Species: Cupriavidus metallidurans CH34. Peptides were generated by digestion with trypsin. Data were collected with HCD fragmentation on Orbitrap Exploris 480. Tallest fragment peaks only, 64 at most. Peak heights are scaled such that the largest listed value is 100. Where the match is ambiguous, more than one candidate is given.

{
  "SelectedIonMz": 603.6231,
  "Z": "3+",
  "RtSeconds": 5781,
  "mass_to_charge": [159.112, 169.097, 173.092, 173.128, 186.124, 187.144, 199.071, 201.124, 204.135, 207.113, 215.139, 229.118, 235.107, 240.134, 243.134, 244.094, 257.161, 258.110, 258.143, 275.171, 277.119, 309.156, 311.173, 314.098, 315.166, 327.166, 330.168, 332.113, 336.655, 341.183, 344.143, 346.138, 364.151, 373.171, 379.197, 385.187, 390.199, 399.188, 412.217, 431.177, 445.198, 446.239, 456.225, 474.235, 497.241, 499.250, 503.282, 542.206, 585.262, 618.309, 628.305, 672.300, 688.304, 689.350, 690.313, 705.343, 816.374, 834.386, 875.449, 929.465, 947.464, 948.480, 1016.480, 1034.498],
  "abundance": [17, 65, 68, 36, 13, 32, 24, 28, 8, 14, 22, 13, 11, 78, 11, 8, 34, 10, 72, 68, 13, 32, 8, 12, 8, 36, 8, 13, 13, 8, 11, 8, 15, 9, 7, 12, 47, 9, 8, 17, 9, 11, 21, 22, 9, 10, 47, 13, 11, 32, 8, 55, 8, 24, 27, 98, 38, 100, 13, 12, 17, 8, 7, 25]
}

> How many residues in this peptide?
17 residues long.

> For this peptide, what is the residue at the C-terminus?
Residue: lysine (K).

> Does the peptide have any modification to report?
No.

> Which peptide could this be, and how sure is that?
TAPAASFESLESDLDQK [99%]

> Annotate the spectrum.
834.386: y7+, 705.343: y6+, 240.134: int APA, 258.143: y2-NH3+, 275.171: y2+, 173.092: b2+, 169.097: int AP, 390.199: y3+, 503.282: y4+, 816.374: y7-H2O+, 173.128: int SL-CO, 327.166: int PAAS, 257.161: y2-H2O+, 618.309: y5+, 201.124: int SL, 690.313: y12-H2O++, 1034.498: y9+, 215.139: int LE-CO, 474.235: y8++, 431.177: int SDLD, 947.464: y8+, 364.151: int SFE, 207.113: int SF-CO, 229.118: int DL, 277.119: int FE, 929.465: y8-H2O+, 243.134: int LE, 235.107: int SF, 344.143: int DLD, 499.250: b6+, 373.171: y3-NH3+, 346.138: int SFE-H2O, 341.183: b4+, 412.217: b5+, 311.173: int APAA, 244.094: int DQ, 628.305: b7-H2O+, 688.304: y6-NH3+, 1016.480: y9-H2O+

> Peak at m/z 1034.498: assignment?
mz=1034.498; ion=y9+; description=the last 9 residues (SLESDLDQK), charge 1+

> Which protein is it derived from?
Phosphomethylpyrimidine synthase (thiC, Q1LS28), residues 4 to 20.

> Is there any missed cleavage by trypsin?
Zero.

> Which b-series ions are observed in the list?
b2, b4, b5 and b6.